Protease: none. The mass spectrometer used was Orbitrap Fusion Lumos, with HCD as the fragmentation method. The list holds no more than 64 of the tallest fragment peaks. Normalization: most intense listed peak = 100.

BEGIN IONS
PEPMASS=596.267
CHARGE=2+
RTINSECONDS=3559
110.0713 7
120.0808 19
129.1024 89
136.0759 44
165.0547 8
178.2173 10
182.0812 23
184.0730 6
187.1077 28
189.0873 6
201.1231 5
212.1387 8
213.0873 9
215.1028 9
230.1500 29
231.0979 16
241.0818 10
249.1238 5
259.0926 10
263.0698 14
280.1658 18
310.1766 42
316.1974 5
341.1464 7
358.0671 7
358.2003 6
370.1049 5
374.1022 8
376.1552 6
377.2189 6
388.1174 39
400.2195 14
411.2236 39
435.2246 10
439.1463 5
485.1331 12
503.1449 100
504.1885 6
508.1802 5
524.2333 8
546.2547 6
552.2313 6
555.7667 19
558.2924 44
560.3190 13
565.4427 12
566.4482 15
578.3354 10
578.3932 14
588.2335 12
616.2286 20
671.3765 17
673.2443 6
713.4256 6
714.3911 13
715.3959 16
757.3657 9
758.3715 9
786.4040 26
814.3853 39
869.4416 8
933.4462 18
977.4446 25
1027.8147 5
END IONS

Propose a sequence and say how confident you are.
EEM[+15.9949]DLFTKY
Match confidence: 99%
Not ruled out: none

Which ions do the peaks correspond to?
mz,ion
120.0808,imm. F
136.0759,imm. Y
182.0812,y1
212.1387,internal TK-H2O
230.1500,internal TK
231.0979,a2
241.0818,b2-H2O
249.1238,internal FT
259.0926,b2
263.0698,internal M[+15.9949]D
310.1766,y2
376.1552,internal M[+15.9949]DL
377.2189,internal FTK
388.1174,b3-H2O
411.2236,y3
503.1449,b4-H2O
558.2924,y4
616.2286,b5-H2O
671.3765,y5
786.4040,y6
869.4416,y7-CH4SO
933.4462,y7

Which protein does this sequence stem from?
Serine/threonine-protein phosphatase 2A regulatory subunit B'' subunit gamma (PPP2R3C, Q969Q6), residues 30 to 38.

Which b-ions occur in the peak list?
b2.

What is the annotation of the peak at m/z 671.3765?
For m/z 671.3765, the assignment is y5: the last 5 residues (LFTKY), charge 1+.